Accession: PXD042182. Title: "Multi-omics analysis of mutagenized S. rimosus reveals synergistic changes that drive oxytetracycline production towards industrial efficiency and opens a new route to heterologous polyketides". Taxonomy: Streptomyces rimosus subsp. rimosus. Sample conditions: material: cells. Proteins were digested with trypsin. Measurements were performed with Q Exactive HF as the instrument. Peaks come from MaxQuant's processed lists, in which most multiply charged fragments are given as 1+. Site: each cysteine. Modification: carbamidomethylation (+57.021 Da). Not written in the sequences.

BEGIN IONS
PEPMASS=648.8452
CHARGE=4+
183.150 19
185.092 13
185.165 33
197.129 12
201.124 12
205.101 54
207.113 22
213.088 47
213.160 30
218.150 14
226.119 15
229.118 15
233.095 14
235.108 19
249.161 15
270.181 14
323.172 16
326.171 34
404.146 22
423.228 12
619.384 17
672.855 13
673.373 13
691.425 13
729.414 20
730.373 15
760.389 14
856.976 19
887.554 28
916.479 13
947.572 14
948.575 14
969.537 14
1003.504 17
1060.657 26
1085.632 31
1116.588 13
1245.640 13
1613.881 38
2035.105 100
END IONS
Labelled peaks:
218.150 → y2 +AK
760.389 → y7
1003.504 → y9 +DK
1116.588 → y10 +L
1245.640 → y11 +E
672.855 → y12++ +V
1613.881 → y15 +GVL
856.976 → y16++ +V
969.537 → y18++ +PQ
2035.105 → y19 +P
233.095 → b2 +TM
201.124 → y2-NH3
205.101 → a2
270.181 → int(GVL)
323.172 → int(PPQ)
326.171 → int(PDL)
423.228 → int(PDLP)
Best candidate: TMPDLPPQVGVLVELDKENAEVAK, probability 90%
PTMs: none
Precursor mass error: +0.0 ppm
Cleavages seen: 11 of 23
Organism: Streptomyces rimosus
Observed mass: 2591.352 Da
Order taken from the database: T1-M2, P3-L5, P7-Q8, G10-L12, D16-K17, E18-V22, A23-K24